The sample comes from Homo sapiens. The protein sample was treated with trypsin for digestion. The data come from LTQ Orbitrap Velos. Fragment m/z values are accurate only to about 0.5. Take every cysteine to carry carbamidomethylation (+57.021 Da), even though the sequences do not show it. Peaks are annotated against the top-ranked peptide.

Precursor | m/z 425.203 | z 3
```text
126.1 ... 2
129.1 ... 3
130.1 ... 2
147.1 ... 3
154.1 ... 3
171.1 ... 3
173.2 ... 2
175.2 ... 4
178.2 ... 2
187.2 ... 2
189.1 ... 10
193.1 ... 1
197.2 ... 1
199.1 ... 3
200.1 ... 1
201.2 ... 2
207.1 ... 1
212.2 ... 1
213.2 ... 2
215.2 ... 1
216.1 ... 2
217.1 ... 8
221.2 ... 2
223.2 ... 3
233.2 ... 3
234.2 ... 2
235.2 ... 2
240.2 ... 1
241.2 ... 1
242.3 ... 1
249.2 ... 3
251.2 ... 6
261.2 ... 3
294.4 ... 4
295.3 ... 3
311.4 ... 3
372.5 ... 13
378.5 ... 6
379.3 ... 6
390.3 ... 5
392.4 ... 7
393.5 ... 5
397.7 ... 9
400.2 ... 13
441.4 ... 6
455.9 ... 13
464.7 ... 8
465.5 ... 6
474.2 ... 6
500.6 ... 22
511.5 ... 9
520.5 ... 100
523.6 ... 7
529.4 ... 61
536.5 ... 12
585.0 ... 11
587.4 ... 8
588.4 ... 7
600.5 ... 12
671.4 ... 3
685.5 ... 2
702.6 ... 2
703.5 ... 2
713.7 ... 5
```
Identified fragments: 147.1 [y1 +K]; 671.4 [y5]; 400.2 [y6(2+) +K]; 464.7 [y7(2+) +E]; 529.4 [y8(2+) +E]; 217.1 [b2 +SE]; 455.9 [y7-18(2+)]; 520.5 [y8-18(2+)]; 585.0 [y9-18(2+)]; 199.1 [b2-18]; 189.1 [a2]
Rank 1: SEEEKTEFFK (high, 99%)
Monoisotopic mass: 1272.5874 Da | Bonds covered: 5 of 9 | From protein: Protein-associating with the carboxyl-terminal domain of ezrin (SCYL3, Q8IZE3) | Organism: Homo sapiens